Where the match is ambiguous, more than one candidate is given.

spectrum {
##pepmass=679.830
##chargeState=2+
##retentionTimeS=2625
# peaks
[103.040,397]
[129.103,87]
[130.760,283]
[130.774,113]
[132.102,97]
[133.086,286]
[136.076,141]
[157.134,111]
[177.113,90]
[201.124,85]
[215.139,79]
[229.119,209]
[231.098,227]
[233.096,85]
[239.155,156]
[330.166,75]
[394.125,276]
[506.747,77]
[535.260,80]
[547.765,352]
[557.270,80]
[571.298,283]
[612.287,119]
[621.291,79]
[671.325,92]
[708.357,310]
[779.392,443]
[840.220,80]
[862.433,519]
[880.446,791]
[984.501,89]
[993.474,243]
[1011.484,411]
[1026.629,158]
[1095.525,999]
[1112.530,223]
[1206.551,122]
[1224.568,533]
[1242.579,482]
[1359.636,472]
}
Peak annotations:
* 571.298 = b4
* 708.357 = b5 +H
* 779.392 = b6 +A
* 880.446 = b7 +T
* 1011.484 = b8 +M
* 1112.530 = b9 +T
* 621.291 = b10++ +E
* 229.119 = y2-H2O
* 330.166 = y3-H2O
* 862.433 = b7-H2O
* 993.474 = b8-H2O
* 547.765 = b9-H2O++
* 612.287 = b10-H2O++
* 231.098 = internal-TE
* 233.096 = internal-TM
Match: RLWDHATMTEV
Conf.: 0.99
PTMs: none
Calculated mass: 1357.6449 Da
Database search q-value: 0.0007
Organism: Homo sapiens
Observed mass: 1357.645 Da

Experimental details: The origin of the sample is Homo sapiens. Conditions of this sample: strain: hiPSC22; material: cells; treatment: interferon gamma; dose: 40 ng/mL; time: 72 hours; extract: MHC class I immunoprecipitation (W6/32). Note that the peptides were measured with no protease digestion. Note that the instrument was Q Exactive HF.